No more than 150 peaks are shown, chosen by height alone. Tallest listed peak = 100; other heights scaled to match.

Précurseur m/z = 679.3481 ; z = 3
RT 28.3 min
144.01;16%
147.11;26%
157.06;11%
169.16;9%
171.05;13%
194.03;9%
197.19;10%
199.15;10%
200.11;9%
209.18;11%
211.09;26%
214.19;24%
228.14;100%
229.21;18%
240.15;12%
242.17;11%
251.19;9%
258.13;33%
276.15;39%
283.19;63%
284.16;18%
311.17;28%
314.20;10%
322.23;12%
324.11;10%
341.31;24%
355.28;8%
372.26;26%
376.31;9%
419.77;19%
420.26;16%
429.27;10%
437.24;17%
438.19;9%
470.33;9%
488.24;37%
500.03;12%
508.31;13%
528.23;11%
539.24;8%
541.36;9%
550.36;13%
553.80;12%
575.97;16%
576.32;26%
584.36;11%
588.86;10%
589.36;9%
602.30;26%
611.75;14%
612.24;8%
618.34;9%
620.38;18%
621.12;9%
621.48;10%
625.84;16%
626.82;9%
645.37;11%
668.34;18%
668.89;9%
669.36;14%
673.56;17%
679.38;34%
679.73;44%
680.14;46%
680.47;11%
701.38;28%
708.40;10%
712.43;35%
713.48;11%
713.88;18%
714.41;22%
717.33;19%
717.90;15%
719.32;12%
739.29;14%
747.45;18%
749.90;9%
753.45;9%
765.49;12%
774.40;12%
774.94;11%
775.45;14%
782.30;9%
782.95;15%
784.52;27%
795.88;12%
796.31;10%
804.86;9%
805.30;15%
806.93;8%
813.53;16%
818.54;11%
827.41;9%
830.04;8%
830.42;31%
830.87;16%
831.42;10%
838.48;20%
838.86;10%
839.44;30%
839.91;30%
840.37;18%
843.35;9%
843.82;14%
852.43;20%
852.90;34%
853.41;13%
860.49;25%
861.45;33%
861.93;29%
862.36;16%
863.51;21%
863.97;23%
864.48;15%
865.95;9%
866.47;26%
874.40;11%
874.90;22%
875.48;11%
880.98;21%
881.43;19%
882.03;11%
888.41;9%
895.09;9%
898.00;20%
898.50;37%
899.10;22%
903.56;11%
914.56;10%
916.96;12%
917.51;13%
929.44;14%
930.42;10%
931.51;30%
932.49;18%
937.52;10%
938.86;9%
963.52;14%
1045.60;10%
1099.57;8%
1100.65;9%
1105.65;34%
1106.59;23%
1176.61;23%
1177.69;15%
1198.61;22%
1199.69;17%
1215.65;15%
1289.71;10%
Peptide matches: {"YFLDAHLAPAVHVNPDEK": "very high, 99%"}
Elemental formula: C94H138N24O27
Calculated mass: 2035.0163 Da
Bonds covered: 14 of 17
Protein: Blue (type 1) copper domain-containing protein (Nmar_0918, A9A2A3)
Protein positions: 160-177
Residues the ladder does not order: Y1-F2, P9-A10, P15-D16
Ion assignments: 147.11 y1, 276.15 y2, 488.24 y4, 602.30 y5, 701.38 y6, 838.48 y7, 937.52 y8, 1105.65 y10, 1176.61 y11, 588.86 y11++, 1289.71 y12, 645.37 y12++, 713.88 y13++, 806.93 y15++, 863.51 y16++, 311.17 b2, 539.24 b4, 747.45 b6, 860.49 b7, 931.51 b8, 1099.57 b10, 550.36 b10++, 1198.61 b11, 668.34 b12++, 717.90 b13++, 774.94 b14++, 880.98 b16++, 258.13 y2-H2O, 283.19 a2, 932.49 b8 iso1, 1106.59 y10 iso1, 1177.69 y11 iso1, 1199.69 b11 iso1

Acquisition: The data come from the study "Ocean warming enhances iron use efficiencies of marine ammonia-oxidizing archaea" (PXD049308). Organism: Nitrosopumilus maritimus SCM1. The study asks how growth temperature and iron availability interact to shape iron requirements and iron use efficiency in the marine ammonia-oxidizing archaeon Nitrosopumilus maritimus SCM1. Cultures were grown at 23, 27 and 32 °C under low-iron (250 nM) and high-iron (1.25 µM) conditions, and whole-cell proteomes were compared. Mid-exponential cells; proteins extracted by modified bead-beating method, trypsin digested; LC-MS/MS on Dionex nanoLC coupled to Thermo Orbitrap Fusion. Peptides were generated by digestion with trypsin. Instrument for these spectra: Orbitrap Fusion. Fragment masses are of low resolution, good to about 0.5 m/z.